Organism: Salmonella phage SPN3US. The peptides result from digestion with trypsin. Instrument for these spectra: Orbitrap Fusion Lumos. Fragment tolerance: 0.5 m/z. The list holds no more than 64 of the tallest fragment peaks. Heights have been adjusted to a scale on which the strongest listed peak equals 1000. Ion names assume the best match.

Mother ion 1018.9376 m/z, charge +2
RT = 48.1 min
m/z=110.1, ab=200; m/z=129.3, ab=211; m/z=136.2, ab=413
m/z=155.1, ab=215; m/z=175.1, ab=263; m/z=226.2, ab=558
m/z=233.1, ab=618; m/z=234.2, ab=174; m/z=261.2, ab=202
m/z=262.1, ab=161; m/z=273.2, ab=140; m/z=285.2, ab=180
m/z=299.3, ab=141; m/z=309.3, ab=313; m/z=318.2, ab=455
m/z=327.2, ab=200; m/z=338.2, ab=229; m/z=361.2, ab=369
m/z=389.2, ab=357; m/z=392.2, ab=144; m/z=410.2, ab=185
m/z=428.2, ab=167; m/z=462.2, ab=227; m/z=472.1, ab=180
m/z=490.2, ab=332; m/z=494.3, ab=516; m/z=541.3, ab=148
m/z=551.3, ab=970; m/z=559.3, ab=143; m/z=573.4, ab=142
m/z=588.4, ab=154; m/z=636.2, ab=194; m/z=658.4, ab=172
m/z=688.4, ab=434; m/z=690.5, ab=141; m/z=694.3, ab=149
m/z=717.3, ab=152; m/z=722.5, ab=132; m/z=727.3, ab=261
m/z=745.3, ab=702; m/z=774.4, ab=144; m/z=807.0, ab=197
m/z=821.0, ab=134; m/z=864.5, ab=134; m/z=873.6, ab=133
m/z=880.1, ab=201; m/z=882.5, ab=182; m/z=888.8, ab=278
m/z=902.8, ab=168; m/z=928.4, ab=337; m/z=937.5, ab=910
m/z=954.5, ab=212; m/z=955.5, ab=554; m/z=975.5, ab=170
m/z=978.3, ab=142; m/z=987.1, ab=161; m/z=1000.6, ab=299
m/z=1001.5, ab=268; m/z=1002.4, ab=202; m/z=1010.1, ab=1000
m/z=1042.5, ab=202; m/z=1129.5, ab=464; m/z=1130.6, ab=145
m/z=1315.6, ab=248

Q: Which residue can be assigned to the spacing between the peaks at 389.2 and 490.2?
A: Gap: 101.0 | Match: threonine (T) | Residue mass: 101.0

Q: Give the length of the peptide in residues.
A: Peptide length = 18 residues.

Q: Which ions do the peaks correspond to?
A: 110.1 is Imm-H, 233.1 is a2, 234.2 is y2, 261.2 is b2, 318.2 is b3, 361.2 is a4, 389.2 is b4, 462.2 is a5, 490.2 is b5, 494.3 is y4, 551.3 is y5, 573.4 is b6-H2O, 658.4 is y11++, 688.4 is y6, 694.3 is a7, 722.5 is b7, 727.3 is y7-H2O, 745.3 is y7, 774.4 is y13++, 821.0 is b15++, 864.5 is y8-H2O, 880.1 is y16-H2O++, 882.5 is y8, 937.5 is y17++, 1010.1 is p-H2O++, 1042.5 is y9, 1129.5 is y10, 1130.6 is y10 M+1, 1315.6 is y11

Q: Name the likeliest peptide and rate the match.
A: YPGATTMWSC[Carbamidomethyl]HGHGPYSK, probability 99%

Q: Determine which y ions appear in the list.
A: y2, y4, y5, y6, y7, y8, y9, y10, y11, y13 and y17.

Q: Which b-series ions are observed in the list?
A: b2, b3, b4, b5, b7 and b15.

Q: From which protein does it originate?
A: Uncharacterized protein (SPN3US_0114, G5DEK7), residues 43 to 60.